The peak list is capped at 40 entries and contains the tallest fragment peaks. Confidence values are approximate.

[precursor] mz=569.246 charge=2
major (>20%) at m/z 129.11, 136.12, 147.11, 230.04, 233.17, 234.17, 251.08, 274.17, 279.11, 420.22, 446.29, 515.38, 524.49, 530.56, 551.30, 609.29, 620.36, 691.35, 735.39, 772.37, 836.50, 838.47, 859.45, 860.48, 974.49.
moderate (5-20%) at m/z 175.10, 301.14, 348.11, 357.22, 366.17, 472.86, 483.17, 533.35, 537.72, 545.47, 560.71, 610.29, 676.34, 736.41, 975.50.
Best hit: YDSYYGDVR (0.99)
Formula: C51H68N12O18; Intensity explained: 39%; Cleavages seen: 7 of 8; Source protein: SipL SPOCS domain-containing protein (Ccel_2917, B8I8B1); Residues: 113-121; Measured neutral mass: 1136.477 Da; Order not shown by the fragments: G6-D7
Peak assignments: y1 175.10, a2 251.08, y2 274.17, b2 279.11, b3-H2O 348.11, b3 366.17, y4 446.29, y5 609.29, y5 M+1 610.29, y6 772.37, y7 859.45, y7 M+1 860.48, y8 974.49, y8 M+1 975.50

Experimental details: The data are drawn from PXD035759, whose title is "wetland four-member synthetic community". Recorded for this sample: organism: Ruminiclostridium cellulolyticum + Desulfovibrio vulgaris + Methanospirillum hungatei + Methanosaeta concilii; strain: H10 + Hildenborough + JF-1 + GP6; material: cells (quad-culture cell pellet); medium: modified VM medium with 10 g/L cellulose. The protease used was trypsin. Run on LTQ Orbitrap Elite, fragmented with HCD. Expect fragment mass errors of up to 0.5 m/z.